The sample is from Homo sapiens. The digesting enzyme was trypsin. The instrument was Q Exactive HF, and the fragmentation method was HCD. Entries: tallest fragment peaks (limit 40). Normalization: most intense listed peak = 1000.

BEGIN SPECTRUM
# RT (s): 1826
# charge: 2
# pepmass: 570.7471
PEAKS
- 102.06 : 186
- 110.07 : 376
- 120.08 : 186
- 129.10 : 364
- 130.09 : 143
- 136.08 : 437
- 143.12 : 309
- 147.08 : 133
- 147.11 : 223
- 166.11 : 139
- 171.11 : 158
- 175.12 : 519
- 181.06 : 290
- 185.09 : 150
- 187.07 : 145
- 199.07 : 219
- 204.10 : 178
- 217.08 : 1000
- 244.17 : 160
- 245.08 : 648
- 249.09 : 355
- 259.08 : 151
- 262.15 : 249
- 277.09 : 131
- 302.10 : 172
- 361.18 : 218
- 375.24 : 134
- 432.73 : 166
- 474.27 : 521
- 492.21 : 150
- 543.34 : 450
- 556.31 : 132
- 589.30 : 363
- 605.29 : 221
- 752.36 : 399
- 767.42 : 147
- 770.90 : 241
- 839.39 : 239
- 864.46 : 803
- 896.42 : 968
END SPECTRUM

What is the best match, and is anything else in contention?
{"DEGSYDLGER": 0.99}

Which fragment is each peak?
217.08: a2
896.42: y8
245.08: b2
474.27: y4
175.12: y1
136.08: immonium Y
752.36: y6
589.30: y5
143.12: int. LG-28
839.39: y7
361.18: y3
102.06: immonium E
302.10: b3
171.11: int. LG
187.07: int. EG

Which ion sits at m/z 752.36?
m/z 752.36 corresponds to y6, i.e. the last 6 residues (YDLGER), charge 1+.

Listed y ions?
y1, y3, y4, y5, y6, y7 and y8.

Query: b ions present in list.
b2 and b3.